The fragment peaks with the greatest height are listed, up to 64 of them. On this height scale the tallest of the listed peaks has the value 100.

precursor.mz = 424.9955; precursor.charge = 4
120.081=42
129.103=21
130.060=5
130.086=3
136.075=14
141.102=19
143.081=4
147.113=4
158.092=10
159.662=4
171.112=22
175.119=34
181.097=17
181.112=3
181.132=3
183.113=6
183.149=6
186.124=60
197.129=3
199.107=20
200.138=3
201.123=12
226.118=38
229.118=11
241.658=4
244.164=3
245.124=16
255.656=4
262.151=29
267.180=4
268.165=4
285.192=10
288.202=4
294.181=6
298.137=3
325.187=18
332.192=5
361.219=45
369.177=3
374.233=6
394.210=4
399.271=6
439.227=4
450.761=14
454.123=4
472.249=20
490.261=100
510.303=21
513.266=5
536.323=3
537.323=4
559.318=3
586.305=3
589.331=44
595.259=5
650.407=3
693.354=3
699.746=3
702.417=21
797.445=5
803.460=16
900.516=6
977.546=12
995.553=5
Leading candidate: (+57.02)-KVPQVSTPTLVEVSR
Est. probability: 70%
Not ruled out: K(+57.02)VPQVSTPTLVEVSR 15%
The peaks do not settle the modification site.
Observed mass: 1695.953 Da
Peaks accounted for (first sequence): 158.09 [y1-NH3+], 171.11 [internal-TP-CO], 175.12 [y1+], 181.10 [internal-TP-H2O], 181.11 [y3++], 183.11 [b3-NH3++], 186.12 [b1+], 197.13 [internal-VP], 199.11 [internal-TP], 201.12 [internal-VE-CO], 226.12 [internal-PQ], 229.12 [internal-VE], 245.12 [y2-NH3+], 255.66 [b4++], 262.15 [y2+], 267.18 [b2-H2O+], 268.17 [b2-NH3+], 285.19 [b2+], 325.19 [internal-VPQ], 361.22 [y3+], 450.76 [y8++], 472.25 [y4-H2O+], 490.26 [y4+], 510.30 [b4+], 513.27 [internal-PQVST], 589.33 [y5+], 702.42 [y6+], 797.45 [b7+], 803.46 [y7+], 900.52 [y8+], 977.55 [b9-H2O+], 995.55 [b9+]

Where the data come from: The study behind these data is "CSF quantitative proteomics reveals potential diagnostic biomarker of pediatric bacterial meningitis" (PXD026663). The sample comes from Homo sapiens. Experimental condition: material: cerebrospinal fluid. The digestion used trypsin. The data come from Q Exactive. Fragment peaks have been charge-reduced to 1+ wherever their charge could be determined.